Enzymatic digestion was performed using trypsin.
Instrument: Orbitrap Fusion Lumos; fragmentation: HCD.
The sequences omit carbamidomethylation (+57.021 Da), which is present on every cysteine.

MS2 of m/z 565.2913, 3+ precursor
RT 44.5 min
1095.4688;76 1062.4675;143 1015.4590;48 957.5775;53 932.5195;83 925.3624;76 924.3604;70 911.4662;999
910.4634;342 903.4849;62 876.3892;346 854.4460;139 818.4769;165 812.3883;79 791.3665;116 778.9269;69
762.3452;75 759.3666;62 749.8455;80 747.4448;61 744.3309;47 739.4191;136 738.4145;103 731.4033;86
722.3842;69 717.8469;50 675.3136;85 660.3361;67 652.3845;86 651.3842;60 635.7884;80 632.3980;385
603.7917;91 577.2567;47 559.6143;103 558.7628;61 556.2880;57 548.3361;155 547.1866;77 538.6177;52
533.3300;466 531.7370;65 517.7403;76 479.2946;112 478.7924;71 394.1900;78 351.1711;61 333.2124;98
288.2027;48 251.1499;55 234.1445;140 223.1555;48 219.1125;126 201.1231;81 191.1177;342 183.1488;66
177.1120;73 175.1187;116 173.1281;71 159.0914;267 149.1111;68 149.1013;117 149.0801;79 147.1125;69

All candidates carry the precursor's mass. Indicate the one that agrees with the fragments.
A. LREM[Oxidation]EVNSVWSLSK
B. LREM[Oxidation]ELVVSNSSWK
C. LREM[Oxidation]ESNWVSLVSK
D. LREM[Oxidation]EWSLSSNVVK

C.

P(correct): 0.99
Fragment assignments:
533.3300	y5
632.3980	y6
876.3892	b7
191.1177	b3-H2O^2
159.0914	Imm-W
818.4769	y7
1062.4675	b8
234.1445	y2
559.6143	p-NH3^3
333.2124	y3
675.3136	b5
932.5195	y8
812.3883	b7-CH4SO
762.3452	b6
147.1125	y1
531.7370	b8^2
744.3309	b6-H2O